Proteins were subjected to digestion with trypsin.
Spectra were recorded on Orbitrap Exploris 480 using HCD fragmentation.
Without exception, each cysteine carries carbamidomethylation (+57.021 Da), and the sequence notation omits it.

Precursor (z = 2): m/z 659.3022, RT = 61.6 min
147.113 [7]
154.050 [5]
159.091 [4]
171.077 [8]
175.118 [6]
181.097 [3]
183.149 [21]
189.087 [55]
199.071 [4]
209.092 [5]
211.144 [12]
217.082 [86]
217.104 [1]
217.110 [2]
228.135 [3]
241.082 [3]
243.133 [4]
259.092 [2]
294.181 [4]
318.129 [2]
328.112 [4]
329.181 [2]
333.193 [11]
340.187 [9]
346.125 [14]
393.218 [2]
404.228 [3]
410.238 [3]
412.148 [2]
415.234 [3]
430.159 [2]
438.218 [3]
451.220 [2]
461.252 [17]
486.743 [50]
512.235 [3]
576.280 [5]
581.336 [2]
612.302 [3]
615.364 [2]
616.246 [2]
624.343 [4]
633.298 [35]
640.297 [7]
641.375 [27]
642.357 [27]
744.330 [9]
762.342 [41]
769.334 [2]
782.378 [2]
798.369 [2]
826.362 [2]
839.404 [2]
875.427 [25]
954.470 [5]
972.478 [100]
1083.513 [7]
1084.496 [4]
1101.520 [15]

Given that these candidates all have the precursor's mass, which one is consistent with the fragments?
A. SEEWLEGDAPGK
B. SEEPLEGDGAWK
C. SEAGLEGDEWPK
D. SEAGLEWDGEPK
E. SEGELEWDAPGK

B: SEEPLEGDGAWK.

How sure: secure, 99%
Matched peaks: 147.113 y1 +K | 333.193 y2 +W | 404.228 y3 +A | 461.252 y4 +G | 576.280 y5 +D | 633.298 y6 +G | 762.342 y7 +E | 875.427 y8 +L | 438.218 y8++ | 972.478 y9 +P | 486.743 y9++ | 1101.520 y10 +E | 217.082 b2 +SE | 346.125 b3 +E | 744.330 y7-H2O | 954.470 y9-H2O | 1083.513 y10-H2O | 1084.496 y10-NH3 | 199.071 b2-H2O | 328.112 b3-H2O | 189.087 a2 | 318.129 a3 | 183.149 internal PL-CO | 211.144 internal PL | 241.082 internal EE-H2O | 243.133 internal LE | 259.092 internal EE | 340.187 internal EPL | 512.235 internal PLEGD | 159.091 imm. W